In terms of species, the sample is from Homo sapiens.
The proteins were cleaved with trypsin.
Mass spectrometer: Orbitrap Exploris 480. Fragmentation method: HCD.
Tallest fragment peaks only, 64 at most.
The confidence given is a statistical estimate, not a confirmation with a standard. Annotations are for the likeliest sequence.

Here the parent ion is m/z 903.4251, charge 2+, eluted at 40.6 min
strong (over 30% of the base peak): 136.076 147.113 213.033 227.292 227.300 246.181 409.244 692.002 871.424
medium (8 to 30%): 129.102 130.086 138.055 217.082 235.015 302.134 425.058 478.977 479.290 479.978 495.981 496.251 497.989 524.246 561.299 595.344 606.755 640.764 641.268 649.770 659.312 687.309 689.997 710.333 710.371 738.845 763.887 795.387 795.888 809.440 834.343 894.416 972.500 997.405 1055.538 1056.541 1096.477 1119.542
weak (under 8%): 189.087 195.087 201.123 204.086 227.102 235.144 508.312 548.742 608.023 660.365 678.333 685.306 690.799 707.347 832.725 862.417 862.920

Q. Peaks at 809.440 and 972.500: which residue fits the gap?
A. Measured gap 163.060 versus residue mass 163.063: a match to tyrosine (Y).

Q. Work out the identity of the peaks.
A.
y1	147.11
y2	246.18
y3	409.24
y4	508.31
y5	595.34
y6	710.37
y7	809.44
y8	972.50
y9	1119.54
y11^2+	710.33
y12^2+	738.85
y13^2+	795.39
b2	217.08
b5	524.25
b6	687.31
b7	834.34
b8	997.41
b9	1096.48
b9^2+	548.74
b11^2+	649.77
y1-H2O	129.10
y1-NH3	130.09
y9-CH4SO	1055.54
y11-CH4SO^2+	678.33
b11-H2O^2+	640.76
a2	189.09
a5	496.25
a6	659.31
precursor-CH4SO^2+	871.42
precursor-H2O^2+	894.42
GH internal	195.09
VDS internal	302.13
immonium Y	136.08
b11-H2O^2+ isotope	641.27
y13^2+ isotope	795.89
y9-CH4SO isotope	1056.54

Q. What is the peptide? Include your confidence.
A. SELGHYM[Oxidation]YVDSVYVK
Confidence in the match: 99%

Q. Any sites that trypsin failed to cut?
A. Missed cleavages: none.

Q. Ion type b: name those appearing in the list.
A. b2, b5, b6, b7, b8, b9 and b11.

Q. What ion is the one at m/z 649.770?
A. m/z 649.770 is assigned as b11^2+, that is, the first 11 residues (SELGHYMYVDS), charge 2+.